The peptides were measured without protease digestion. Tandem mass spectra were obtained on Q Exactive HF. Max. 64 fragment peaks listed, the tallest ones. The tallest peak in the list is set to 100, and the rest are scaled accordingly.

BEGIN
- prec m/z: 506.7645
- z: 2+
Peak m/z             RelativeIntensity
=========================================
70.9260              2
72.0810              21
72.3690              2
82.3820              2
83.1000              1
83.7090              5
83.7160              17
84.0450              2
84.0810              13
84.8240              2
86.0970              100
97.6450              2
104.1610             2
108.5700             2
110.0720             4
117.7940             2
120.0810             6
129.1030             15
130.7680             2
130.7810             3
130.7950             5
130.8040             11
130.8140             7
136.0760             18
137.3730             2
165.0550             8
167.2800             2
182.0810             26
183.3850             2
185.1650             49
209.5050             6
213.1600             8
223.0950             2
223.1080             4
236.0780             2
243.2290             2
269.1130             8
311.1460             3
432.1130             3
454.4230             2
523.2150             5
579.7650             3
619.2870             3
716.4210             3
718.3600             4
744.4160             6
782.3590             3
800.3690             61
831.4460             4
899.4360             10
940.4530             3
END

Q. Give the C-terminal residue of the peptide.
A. It is tyrosine (Y).

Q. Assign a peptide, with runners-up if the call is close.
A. IVGRNFGSY
Conf.: confident, 99%

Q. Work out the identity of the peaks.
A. {"imm(V)": 72.0810, "imm(L/I)": 86.0970, "imm(F)": 120.0810, "imm(Y)": 136.0760, "y1": 182.0810, "a2": 185.1650, "b2": 213.1600, "y2": 269.1130, "a7": 716.4210, "b7": 744.4160, "y7-18": 782.3590, "y7": 800.3690, "b8": 831.4460, "y8": 899.4360}

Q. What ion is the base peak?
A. The ion imm(L/I) gives the peak at m/z 86.0970; it corresponds to the immonium ion of leucine or isoleucine.